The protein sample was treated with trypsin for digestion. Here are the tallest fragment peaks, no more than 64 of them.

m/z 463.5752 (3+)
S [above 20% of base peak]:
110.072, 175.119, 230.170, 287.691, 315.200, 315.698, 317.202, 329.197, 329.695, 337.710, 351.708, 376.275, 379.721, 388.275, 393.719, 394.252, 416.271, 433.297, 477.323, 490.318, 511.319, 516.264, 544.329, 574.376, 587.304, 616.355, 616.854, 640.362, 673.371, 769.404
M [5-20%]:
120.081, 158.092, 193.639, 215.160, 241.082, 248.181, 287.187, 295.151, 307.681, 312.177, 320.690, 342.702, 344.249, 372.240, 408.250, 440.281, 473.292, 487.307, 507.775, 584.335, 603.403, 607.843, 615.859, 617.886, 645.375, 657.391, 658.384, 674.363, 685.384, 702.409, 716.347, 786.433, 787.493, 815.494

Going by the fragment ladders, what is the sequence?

Precursor m/z = 463.5752, charge = 3+, neutral mass = 1387.704 Da.

y ladder (C-terminus first), start = water + proton (19.018):
y1 175.119: +156.101 = R
y2 312.177: +137.058 = H
y4 516.264: +204.087 = a gap that could be F + G
y5 587.304: +71.040 = A
y6 716.347: +129.043 = E
Gap from the last y ion to MH+: 672.36 = an unassigned stretch

b ions in order from the N-terminus, measured from a proton (1.007):
b1 317.202: +316.195 = S with the terminal +229.16
b2 416.271: +99.069 = V
b3 544.329: +128.058 = Q
b4 673.371: +129.042 = E

So far the sequence reads [TMT6plex]-SVQEEA{204.087}HR, with masses in place of the unread parts.

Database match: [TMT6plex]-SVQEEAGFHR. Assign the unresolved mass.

The gap of 204.087 is GF, calculated 204.090.
Total: 1387.705 Da calculated, 1387.704 Da from the precursor.

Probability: 99%
Fragment ions: 110.072 = immonium H | 120.081 = immonium F | 158.092 = y1-NH3 | 175.119 = y1 | 230.170 = whole tag | 295.151 = y2-NH3 | 312.177 = y2 | 317.202 = b1 | 388.275 = a2 | 416.271 = b2 | 516.264 = y4 | 544.329 = b3 | 587.304 = y5 | 645.375 = a4 | 673.371 = b4 | 716.347 = y6